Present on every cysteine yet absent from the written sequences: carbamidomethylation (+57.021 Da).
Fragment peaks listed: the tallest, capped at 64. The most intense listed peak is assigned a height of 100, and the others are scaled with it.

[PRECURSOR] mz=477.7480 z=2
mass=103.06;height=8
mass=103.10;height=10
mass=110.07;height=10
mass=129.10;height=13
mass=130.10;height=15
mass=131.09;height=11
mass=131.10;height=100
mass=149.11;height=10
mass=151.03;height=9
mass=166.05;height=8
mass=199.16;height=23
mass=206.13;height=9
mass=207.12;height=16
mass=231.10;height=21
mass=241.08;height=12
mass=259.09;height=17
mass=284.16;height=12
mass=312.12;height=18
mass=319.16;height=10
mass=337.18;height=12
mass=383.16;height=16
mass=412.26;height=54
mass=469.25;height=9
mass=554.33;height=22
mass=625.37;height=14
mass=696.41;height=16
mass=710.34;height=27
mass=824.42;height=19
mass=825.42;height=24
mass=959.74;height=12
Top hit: EEAAAAPPAK
Conf.: probable, 90%
Mods: none; Calculated monoisotopic mass: 953.4818 Da; Error: -0.4 ppm; Share of listed intensity explained: 36%; Cleavages seen: 4 of 9; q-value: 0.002
Assigned peaks: 412.26 [y(4)], 554.33 [y(6) +AA], 625.37 [y(7) +A], 696.41 [y(8) +A], 259.09 [b(2) +EE], 129.10 [y(1)-H2O], 241.08 [b(2)-H2O], 312.12 [b(3)-H2O], 383.16 [b(4)-H2O], 231.10 [a(2)]

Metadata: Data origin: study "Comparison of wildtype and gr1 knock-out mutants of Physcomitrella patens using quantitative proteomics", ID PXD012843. Biological source: Physcomitrium patens. Sample conditions: material: protonema; treatment: high light; time: 1 h; mixed genotypes: wild type background (plastid roGFP2 sensor line) and gr1 knockout. The digestion used trypsin. Spectra were recorded on Q Exactive using HCD fragmentation.